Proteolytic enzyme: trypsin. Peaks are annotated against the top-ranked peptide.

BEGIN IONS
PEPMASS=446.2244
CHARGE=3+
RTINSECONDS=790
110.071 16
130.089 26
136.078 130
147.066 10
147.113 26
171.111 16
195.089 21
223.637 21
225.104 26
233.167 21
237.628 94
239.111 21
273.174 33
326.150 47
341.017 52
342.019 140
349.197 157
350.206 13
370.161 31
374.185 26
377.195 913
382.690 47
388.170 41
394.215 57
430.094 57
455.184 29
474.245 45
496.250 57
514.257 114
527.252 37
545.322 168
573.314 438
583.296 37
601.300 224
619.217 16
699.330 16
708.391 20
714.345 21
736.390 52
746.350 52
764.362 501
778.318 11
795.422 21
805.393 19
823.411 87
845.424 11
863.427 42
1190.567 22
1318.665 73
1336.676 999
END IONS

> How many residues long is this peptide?
The peptide is 11 residues long.

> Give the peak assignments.
precursor+ = 1336.676, b3+ = 377.195, y6+ = 764.362, b5+ = 573.314, y5+ = 601.300, a5+ = 545.322, a3+ = 349.197, Imm-Y = 136.078, y4+ = 514.257, b4++ = 237.628, b7+ = 823.411, y4-H2O+ = 496.250, y6-H2O+ = 746.350, b6+ = 736.390, y6++ = 382.690, int(SHT) = 326.150, b4+ = 474.245, y7+ = 863.427, int(YSH) = 388.170, y5-H2O+ = 583.296, int(SHTE) = 455.184, int(SH) = 225.104, y1-NH3+ = 130.089, y1+ = 147.113, b10+ = 1190.567, int(HT) = 239.111, a7+ = 795.422, a6+ = 708.391, b7-H2O+ = 805.393, Imm-H = 110.071, a3+ isotope = 350.206, y7-H2O+ = 845.424

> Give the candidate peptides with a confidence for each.
RGYPVYSHTEK
Confidence in the match: 0.99
Close rivals: none

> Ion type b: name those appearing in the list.
b3, b4, b5, b6, b7 and b10.

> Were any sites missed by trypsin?
Total missed: 1 (after R1).

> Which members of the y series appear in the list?
y1, y4, y5, y6 and y7.